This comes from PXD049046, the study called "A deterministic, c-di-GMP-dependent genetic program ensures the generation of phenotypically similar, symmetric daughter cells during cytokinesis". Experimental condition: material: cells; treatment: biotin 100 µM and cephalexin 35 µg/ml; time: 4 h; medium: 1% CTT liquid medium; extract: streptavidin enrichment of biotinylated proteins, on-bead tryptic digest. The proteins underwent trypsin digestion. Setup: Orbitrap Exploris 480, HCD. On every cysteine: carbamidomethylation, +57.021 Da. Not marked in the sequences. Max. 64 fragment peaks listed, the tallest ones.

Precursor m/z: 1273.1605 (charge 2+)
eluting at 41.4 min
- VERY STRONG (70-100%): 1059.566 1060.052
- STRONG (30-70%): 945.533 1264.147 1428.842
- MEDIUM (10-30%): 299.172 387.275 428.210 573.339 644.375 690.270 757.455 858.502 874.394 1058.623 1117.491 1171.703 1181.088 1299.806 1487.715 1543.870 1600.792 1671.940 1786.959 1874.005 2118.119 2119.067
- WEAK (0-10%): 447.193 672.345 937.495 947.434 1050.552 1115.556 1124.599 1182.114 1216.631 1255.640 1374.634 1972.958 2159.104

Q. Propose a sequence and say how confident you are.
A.
* LANEPFSDQDEKLLSTIAGEVLR: 0.99

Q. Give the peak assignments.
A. 1059.566 y19^2+ | 945.533 y9 | 1264.147 prec-18^2+ | 1428.842 y13 | 1181.088 y21^2+ | 1171.703 y11 | 1671.940 y15 | 1058.623 y10 | 2118.119 y19 | 644.375 y6 | 573.339 y5 | 1874.005 y17 | 1786.959 y16 | 1117.491 b10 | 1543.870 y14 | 1600.792 b14 | 858.502 y8 | 1487.715 b13 | 874.394 b8 | 1299.806 y12 | 757.455 y7 | 690.270 int. PFSDQD | 387.275 y3 | 299.172 b3 | 428.210 b4 | 1216.631 y22^2+ | 1050.552 y19-18^2+ | 1115.556 y20-17^2+ | 1972.958 b18 | 1374.634 b12 | 672.345 b6 | 937.495 y17^2+